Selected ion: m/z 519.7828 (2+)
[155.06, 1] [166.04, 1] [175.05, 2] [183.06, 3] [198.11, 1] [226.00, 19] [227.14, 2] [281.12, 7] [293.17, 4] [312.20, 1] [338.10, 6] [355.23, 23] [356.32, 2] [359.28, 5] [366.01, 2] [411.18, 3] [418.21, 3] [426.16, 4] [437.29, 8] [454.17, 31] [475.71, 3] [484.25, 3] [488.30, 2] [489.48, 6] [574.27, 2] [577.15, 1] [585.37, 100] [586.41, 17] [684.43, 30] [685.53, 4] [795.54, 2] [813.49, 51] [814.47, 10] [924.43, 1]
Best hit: [+26.0157]-AQEVPEAIR, probability 50%
Measured neutral mass: 1037.551 Da
Peak labels: 175.05 y1, 198.11 a2, 226.00 b2, 293.17 y5^2, 338.10 b3-NH3, 355.23 b3, 356.32 b3 isotope, 359.28 y3, 426.16 a4, 437.29 b4-NH3, 454.17 b4, 488.30 y4, 585.37 y5, 586.41 y5 isotope, 684.43 y6, 685.53 y6 isotope, 795.54 y7-H2O, 813.49 y7, 814.47 y7 isotope

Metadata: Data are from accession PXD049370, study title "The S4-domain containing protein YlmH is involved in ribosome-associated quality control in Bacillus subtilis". The sample material stems from Bacillus subtilis subsp. subtilis str. 168. Recorded for this sample: strain: 168; material: cells; medium: LB; extract: anti-FLAG affinity pull-down, in-gel tryptic digest. The enzyme used for digestion was trypsin. Note that the instrument was Q Exactive Plus. Fragment tolerance: 0.5 m/z.